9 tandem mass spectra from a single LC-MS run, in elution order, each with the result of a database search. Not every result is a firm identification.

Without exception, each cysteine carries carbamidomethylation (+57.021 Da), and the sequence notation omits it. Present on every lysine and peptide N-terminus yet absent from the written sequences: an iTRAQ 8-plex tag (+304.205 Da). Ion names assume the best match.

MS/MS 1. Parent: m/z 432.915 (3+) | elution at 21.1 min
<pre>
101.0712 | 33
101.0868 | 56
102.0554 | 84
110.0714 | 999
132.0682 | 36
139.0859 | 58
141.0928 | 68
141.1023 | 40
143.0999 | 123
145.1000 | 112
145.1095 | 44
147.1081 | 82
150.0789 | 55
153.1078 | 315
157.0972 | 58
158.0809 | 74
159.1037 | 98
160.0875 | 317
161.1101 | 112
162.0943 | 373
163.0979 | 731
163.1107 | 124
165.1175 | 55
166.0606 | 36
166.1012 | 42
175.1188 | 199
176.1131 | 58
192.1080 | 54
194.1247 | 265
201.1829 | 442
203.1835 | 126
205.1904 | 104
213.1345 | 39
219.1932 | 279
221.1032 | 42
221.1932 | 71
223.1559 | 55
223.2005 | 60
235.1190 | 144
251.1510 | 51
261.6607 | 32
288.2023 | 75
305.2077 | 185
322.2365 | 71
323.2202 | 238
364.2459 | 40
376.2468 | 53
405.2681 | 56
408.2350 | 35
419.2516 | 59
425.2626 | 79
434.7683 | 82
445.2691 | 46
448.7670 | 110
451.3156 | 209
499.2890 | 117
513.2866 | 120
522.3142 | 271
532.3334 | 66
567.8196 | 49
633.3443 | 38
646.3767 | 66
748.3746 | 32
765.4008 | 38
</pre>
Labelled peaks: 101.0712 (immonium Q) | 102.0554 (immonium E) | 110.0714 (immonium H) | 175.1188 (y_1) | 213.1345 (y_3(2+)) | 261.6607 (y_4(2+)) | 288.2023 (y_2) | 408.2350 (y_3-NH3) | 425.2626 (y_3) | 522.3142 (y_4) | 532.3334 (b_2) | 633.3443 (y_5-H2O) | 646.3767 (b_3) | 748.3746 (y_6-NH3) | 765.4008 (y_6)
Candidate: QVNEPHIR (prob. 80%); else other (prob. 20%)

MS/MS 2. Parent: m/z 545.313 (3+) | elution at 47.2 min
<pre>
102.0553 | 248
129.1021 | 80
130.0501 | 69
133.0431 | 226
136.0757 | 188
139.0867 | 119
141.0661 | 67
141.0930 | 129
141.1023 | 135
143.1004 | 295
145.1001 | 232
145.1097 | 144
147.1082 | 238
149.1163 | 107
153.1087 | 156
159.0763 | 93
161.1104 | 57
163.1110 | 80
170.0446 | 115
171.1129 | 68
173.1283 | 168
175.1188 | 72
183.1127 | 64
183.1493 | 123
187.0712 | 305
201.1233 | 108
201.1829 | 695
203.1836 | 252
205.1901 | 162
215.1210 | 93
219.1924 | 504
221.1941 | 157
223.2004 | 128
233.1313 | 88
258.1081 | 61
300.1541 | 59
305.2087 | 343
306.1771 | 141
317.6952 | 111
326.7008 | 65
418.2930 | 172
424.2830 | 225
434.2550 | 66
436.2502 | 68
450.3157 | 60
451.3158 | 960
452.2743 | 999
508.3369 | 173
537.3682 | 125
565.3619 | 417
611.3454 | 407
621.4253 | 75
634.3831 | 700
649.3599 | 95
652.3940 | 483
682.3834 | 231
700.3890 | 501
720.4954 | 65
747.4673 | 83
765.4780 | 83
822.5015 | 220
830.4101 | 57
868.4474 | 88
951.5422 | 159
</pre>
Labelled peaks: 102.0553 (immonium E) | 133.0431 (immonium C(cam)) | 159.0763 (int. GE-CO) | 171.1129 (int. LG) | 173.1283 (int. IS-CO) | 183.1127 (int. IS-H2O) | 187.0712 (int. GE) | 201.1233 (int. IS) | 258.1081 (int. GEA) | 300.1541 (int. LGE) | 305.2087 (cleaved tag) | 306.1771 (y_2(2+)) | 424.2830 (a_1) | 451.3158 (y_1) | 452.2743 (b_1) | 537.3682 (a_2) | 565.3619 (b_2) | 611.3454 (y_2) | 634.3831 (b_3-H2O) | 652.3940 (b_3) | 682.3834 (y_3) | 747.4673 (b_4-H2O) | 765.4780 (b_4) | 822.5015 (b_5) | 868.4474 (y_5) | 951.5422 (b_6)
Candidate: FISLGEACK picked at isotope +1 (prob. 99%)

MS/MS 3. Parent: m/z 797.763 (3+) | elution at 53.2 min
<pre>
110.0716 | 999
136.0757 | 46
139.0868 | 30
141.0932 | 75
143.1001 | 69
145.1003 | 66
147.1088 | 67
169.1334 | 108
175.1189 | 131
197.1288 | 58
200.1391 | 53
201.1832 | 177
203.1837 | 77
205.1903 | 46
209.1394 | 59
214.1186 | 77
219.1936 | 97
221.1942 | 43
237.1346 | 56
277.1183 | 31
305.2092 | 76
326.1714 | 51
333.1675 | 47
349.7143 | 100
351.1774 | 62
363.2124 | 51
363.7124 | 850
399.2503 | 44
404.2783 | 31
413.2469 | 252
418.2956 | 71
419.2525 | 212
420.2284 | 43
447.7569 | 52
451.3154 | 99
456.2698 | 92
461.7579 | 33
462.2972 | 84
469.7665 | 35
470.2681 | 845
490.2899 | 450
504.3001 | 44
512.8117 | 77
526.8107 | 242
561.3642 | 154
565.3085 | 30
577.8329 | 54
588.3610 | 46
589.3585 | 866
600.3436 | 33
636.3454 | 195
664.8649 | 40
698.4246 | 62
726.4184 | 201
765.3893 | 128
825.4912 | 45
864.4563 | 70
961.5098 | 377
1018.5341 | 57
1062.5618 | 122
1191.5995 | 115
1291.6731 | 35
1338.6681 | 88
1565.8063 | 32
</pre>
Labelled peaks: 110.0716 (immonium H) | 136.0757 (immonium Y) | 169.1334 (int. PV-CO) | 175.1189 (y_1) | 197.1288 (int. PV) | 209.1394 (int. VH-CO) | 214.1186 (int. VN) | 237.1346 (int. VH) | 277.1183 (int. FE) | 326.1714 (int. PVE) | 351.1774 (int. HVN) | 363.7124 (b_4(2+)) | 413.2469 (b_5(2+)) | 419.2525 (b_1) | 420.2284 (y_3-NH3) | 461.7579 (b_6-NH3(2+)) | 462.2972 (a_2) | 470.2681 (b_6(2+)) | 490.2899 (b_2) | 526.8107 (b_7(2+)) | 561.3642 (a_3) | 565.3085 (y_4) | 589.3585 (b_3) | 600.3436 (b_8(2+)) | 636.3454 (y_5) | 664.8649 (b_9(2+)) | 698.4246 (a_4) | 726.4184 (b_4) | 765.3893 (y_6) | 825.4912 (b_5) | 864.4563 (y_7) | 961.5098 (y_8) | 1062.5618 (y_9) | 1191.5995 (y_10) | 1338.6681 (y_11) | 1565.8063 (y_13)
Candidate: NAVHVNLFETPVEAQYVR picked at isotope +1 (prob. 99%)

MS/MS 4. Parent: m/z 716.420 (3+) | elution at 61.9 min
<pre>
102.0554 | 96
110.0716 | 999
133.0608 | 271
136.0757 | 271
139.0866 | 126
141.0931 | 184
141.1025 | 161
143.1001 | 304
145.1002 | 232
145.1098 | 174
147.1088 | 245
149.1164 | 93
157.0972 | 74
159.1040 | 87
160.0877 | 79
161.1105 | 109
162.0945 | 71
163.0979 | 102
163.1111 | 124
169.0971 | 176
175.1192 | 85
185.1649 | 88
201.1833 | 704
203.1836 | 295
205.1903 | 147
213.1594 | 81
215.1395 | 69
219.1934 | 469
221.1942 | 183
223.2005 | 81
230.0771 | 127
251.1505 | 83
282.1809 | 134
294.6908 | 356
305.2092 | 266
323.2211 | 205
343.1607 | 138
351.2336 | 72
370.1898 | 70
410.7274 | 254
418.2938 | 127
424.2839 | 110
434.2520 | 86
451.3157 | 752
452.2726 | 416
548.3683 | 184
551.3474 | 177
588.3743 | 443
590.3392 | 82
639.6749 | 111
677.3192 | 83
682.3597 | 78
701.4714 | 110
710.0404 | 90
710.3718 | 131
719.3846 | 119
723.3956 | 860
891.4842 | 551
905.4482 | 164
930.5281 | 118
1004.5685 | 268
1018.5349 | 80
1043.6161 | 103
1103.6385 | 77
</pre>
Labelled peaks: 110.0716 (immonium H) | 141.1025 (int. PA-CO) | 157.0972 (int. VG) | 169.0971 (int. PA) | 185.1649 (int. LV-CO) | 213.1594 (int. LV) | 230.0771 (int. ND) | 251.1505 (int. IH) | 282.1809 (int. PAL) | 294.6908 (y_2(2+)) | 305.2092 (cleaved tag) | 343.1607 (int. LND) | 351.2336 (y_3(2+)) | 424.2839 (a_1) | 451.3157 (y_1) | 551.3474 (b_2) | 588.3743 (y_2) | 723.3956 (b_4) | 891.4842 (b_6) | 930.5281 (y_5) | 1004.5685 (b_7) | 1043.6161 (y_6) | 1103.6385 (b_8)
Candidate: FVGDPALVLNDIHK picked at isotope +1 (prob. 99%)

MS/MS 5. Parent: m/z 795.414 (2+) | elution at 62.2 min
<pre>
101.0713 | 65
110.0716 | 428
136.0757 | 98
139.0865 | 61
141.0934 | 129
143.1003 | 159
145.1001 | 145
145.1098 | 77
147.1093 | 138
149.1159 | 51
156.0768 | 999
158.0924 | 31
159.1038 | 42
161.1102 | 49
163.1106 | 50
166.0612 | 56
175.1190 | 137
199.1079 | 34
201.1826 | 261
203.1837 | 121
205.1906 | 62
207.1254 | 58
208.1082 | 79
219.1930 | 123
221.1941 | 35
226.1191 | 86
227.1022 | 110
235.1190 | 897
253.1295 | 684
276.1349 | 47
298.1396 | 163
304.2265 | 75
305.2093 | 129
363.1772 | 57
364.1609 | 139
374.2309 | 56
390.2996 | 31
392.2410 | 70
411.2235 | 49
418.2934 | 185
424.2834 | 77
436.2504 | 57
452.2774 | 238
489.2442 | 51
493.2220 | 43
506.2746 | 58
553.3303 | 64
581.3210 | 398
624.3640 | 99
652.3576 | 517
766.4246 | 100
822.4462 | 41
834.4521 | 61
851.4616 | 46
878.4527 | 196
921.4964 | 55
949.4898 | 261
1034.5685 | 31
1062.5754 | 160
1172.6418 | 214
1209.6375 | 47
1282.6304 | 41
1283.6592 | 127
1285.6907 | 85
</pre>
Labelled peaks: 101.0713 (immonium Q) | 110.0716 (immonium H) | 156.0768 (y_1) | 199.1079 (int. PE-CO) | 226.1191 (int. QP) | 227.1022 (int. PE) | 235.1190 (y_2-H2O) | 253.1295 (y_2) | 276.1349 (int. FQ) | 298.1396 (int. EAP) | 305.2093 (cleaved tag) | 363.1772 (y_3-H2O) | 364.1609 (y_3-NH3) | 411.2235 (int. PEAL) | 424.2834 (a_1) | 452.2774 (b_1) | 553.3303 (a_2) | 581.3210 (b_2) | 624.3640 (a_3) | 652.3576 (b_3) | 878.4527 (b_5) | 921.4964 (a_6) | 949.4898 (b_6) | 1062.5754 (b_7) | 1209.6375 (b_8)
Candidate: FEAPEALFQPH (prob. 99%)

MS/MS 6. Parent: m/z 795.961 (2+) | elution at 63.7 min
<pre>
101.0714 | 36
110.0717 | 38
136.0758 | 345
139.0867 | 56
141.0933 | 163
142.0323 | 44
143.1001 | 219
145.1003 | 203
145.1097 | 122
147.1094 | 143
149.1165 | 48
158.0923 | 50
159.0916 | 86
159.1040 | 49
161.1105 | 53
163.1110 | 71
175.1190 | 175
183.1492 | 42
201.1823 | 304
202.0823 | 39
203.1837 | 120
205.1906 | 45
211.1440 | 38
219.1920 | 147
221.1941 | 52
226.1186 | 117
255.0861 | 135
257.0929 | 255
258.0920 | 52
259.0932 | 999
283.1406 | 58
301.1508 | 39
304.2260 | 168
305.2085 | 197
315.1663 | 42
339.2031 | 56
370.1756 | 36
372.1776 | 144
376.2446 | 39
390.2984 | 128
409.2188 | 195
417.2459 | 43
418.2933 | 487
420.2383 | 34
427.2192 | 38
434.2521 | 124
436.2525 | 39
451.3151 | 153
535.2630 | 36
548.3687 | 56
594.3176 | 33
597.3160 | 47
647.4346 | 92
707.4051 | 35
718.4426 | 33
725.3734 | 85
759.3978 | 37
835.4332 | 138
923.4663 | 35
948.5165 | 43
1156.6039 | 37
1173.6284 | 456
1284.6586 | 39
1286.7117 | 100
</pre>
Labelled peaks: 101.0714 (immonium Q) | 158.0923 (y_1-NH3) | 175.1190 (y_1) | 339.2031 (int. PQL) | 390.2984 (a_1) | 409.2188 (y_3) | 418.2933 (b_1) | 427.2192 (int. PITN[Deamidated]) | 436.2525 (int. PQLP) | 835.4332 (y_7) | 948.5165 (y_8) | 1156.6039 (y_10-NH3) | 1173.6284 (y_10)
Candidate: LPQLPITN[Deamidated]FSR (prob. 95%)

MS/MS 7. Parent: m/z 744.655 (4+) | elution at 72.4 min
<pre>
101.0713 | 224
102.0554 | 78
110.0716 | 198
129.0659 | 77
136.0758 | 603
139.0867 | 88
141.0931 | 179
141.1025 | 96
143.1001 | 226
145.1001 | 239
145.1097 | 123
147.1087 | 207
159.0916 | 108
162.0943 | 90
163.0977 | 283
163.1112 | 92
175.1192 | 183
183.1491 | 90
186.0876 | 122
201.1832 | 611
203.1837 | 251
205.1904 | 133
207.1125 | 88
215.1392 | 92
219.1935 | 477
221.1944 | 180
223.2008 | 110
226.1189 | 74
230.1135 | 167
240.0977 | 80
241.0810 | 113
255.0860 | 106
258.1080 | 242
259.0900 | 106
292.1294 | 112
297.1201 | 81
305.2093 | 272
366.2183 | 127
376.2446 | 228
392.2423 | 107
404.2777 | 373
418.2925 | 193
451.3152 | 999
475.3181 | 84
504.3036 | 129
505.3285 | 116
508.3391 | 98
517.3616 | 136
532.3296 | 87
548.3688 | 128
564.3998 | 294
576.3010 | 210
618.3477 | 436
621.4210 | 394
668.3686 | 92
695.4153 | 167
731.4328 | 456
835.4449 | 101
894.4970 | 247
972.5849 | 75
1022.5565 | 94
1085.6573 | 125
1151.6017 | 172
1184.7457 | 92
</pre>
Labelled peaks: 101.0713 (immonium Q) | 102.0554 (immonium E) | 136.0758 (immonium Y) | 305.2093 (cleaved tag) | 376.2446 (b_1) | 451.3152 (y_1) | 504.3036 (b_2) | 564.3998 (y_2) | 618.3477 (b_3) | 621.4210 (y_3) | 731.4328 (b_4) | 894.4970 (b_5) | 1022.5565 (b_6) | 1151.6017 (b_7)
Candidate: AQNLYQELLTQEGQASFQGLK picked at isotope +1 (prob. 90%)

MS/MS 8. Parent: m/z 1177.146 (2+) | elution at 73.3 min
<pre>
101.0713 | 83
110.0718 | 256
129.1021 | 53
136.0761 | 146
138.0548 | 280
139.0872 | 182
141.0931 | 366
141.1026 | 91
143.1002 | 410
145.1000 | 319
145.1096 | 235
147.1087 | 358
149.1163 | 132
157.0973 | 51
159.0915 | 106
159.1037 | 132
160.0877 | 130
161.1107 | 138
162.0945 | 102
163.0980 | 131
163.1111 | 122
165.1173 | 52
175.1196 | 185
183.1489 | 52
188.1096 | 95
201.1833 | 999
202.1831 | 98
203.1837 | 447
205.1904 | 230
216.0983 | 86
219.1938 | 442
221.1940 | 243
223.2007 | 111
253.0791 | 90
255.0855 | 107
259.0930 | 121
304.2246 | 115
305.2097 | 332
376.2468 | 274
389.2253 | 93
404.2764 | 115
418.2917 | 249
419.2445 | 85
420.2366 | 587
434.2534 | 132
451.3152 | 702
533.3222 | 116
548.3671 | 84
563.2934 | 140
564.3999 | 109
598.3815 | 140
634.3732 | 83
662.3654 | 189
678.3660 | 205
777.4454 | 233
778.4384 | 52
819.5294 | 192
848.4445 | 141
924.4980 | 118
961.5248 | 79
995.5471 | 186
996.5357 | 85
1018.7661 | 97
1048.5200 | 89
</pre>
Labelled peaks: none made
Candidate: unidentified

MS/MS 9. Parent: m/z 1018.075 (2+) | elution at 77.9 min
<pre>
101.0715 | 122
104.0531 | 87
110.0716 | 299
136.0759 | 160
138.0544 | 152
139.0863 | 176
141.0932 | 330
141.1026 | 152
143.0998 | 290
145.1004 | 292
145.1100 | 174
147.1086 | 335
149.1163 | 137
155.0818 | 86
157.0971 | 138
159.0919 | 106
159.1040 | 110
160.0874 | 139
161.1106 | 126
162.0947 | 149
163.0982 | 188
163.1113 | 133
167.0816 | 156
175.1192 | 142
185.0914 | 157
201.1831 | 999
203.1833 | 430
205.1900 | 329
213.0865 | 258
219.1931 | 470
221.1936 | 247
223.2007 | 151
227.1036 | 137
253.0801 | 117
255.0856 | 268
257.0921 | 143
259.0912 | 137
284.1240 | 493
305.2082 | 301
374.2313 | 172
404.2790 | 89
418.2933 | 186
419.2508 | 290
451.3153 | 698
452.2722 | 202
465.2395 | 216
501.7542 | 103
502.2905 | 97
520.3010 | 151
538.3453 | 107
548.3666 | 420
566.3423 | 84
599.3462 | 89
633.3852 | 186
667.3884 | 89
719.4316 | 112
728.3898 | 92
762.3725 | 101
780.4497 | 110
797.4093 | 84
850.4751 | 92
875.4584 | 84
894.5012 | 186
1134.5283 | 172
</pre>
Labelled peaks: 419.2508 (b_1) | 451.3153 (y_1) | 502.2905 (b_2-H2O) | 520.3010 (b_2) | 566.3423 (y_2) | 633.3852 (b_3) | 780.4497 (b_4) | 894.5012 (b_5)
Candidate: NTLFNLSNFLDK picked at isotope +1 (prob. 90%)

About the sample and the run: Sample source (organism): Homo sapiens. Conditions of this sample: material: uterosacral ligament connective tissue. Digest: trypsin. Mass spectrometer used: Q Exactive.